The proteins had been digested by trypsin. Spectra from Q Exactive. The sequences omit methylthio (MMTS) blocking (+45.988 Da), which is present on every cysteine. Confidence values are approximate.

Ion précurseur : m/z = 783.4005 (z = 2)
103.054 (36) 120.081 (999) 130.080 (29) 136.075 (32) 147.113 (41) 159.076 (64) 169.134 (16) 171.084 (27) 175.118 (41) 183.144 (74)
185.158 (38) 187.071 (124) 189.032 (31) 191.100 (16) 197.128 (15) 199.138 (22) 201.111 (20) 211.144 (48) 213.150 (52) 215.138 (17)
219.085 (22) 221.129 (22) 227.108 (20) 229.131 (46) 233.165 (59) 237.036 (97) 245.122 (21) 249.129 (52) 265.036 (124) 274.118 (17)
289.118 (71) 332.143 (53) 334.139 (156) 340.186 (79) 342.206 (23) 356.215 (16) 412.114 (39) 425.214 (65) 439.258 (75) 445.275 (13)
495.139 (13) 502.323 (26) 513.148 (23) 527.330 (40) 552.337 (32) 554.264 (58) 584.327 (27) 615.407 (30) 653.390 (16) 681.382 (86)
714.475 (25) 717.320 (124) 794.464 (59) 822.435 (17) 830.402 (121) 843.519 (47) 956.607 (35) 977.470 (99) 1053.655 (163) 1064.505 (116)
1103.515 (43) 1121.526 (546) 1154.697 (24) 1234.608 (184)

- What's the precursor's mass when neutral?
  It comes to 1564.786 Da, via (m/z − 1.00728) × 2.

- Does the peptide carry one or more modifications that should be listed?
  No.

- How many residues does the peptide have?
  Its length is 13 residues.

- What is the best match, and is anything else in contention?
  DCFTPLEVIELIK, confident

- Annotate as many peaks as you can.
  120.081 = F immonium, 147.113 = y1, 237.036 = a2, 340.186 = int PLE, 356.215 = int IEL, 439.258 = int PLEV, 495.139 = b4-H2O, 502.323 = y4, 513.148 = b4, 527.330 = y9²⁺, 552.337 = int PLEVI, 615.407 = y5, 681.382 = int PLEVIE, 714.475 = y6, 843.519 = y7, 956.607 = y8, 1053.655 = y9, 1154.697 = y10
Probably mixed in: DAFLGSFLYEYSR, charge 2, m/z 784.37; its peaks: 175.118 = y1, 187.071 = b2, 334.139 = b3, 425.214 = y3, 717.320 = y5, 830.402 = y6, 977.470 = y7, 1064.505 = y8, 1121.526 = y9, 1234.608 = y10